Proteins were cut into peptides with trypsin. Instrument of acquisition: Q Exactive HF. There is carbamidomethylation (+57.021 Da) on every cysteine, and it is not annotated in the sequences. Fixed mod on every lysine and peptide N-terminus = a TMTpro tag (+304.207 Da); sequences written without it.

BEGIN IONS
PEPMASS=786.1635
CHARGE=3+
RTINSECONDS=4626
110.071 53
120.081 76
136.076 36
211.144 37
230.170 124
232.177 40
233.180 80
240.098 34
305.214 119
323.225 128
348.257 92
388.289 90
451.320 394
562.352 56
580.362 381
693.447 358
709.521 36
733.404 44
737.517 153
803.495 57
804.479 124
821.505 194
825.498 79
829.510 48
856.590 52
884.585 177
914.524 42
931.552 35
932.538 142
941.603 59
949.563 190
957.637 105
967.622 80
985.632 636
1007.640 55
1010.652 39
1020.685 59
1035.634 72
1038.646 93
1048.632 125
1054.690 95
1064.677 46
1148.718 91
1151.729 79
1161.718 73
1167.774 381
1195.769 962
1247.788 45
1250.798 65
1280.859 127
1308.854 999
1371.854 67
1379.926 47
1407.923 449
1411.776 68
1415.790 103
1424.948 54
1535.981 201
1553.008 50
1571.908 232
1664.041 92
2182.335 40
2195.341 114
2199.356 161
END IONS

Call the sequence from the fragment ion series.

Neutral mass 2355.469 Da (precursor m/z 786.1635, 3+).

y series read C-terminus first; origin at water plus a proton (19.018):
y1 451.320: +432.302 = K(+304.21)
y2 580.362: +129.042 = E
y3 693.447: +113.085 = L/I
y4 821.505: +128.058 = Q
y5 949.563: +128.058 = Q
y6 1048.632: +99.069 = V
y7 1161.718: +113.086 = L/I
y9 1371.854: +210.136 = a gap, perhaps L/I + P
Step from the final y ion to the whole peptide (MH+): 984.62 = an unresolved gap

b series from the N-terminal end, starting value H+ (1.007):
b1 737.517: +736.510 = K(+304.21) with the terminal +304.21
b2 884.585: +147.068 = F
b3 985.632: +101.047 = T
b5 1195.769: +210.137 = a gap, perhaps L/I + P
b6 1308.854: +113.085 = L/I
b7 1407.923: +99.069 = V
b8 1535.981: +128.058 = Q
b9 1664.041: +128.060 = Q
Subtracting water and the last b ion from MH+: 674.42 = an unresolved gap

Sequence with mass gaps: KFT<210.137>LVQQLEK. Any L could be I.

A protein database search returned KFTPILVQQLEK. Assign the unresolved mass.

210.137: PI, 210.137 by calculation
The whole peptide comes to 2355.471 Da, against 2355.469 measured.

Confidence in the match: very high
Identified fragments:
- 451.320: y1 +K
- 580.362: y2 +E
- 693.447: y3 +L
- 821.505: y4 +Q
- 949.563: y5 +Q
- 1048.632: y6 +V
- 1161.718: y7 +L
- 1371.854: y9 +PI
- 737.517: b1 +K
- 884.585: b2 +F
- 985.632: b3 +T
- 1195.769: b5 +PI
- 1308.854: b6 +L
- 1407.923: b7 +V
- 1535.981: b8 +Q
- 1664.041: b9 +Q
- 562.352: y2-18
- 803.495: y4-18
- 804.479: y4-17
- 931.552: y5-18
- 932.538: y5-17
- 967.622: b3-18
- 1064.677: b4-18
- 709.521: a1
- 856.590: a2
- 957.637: a3
- 1167.774: a5
- 1280.859: a6
- 1379.926: a7
- 211.144: internal PI
- 120.081: Imm-F
- 305.214: cleaved tag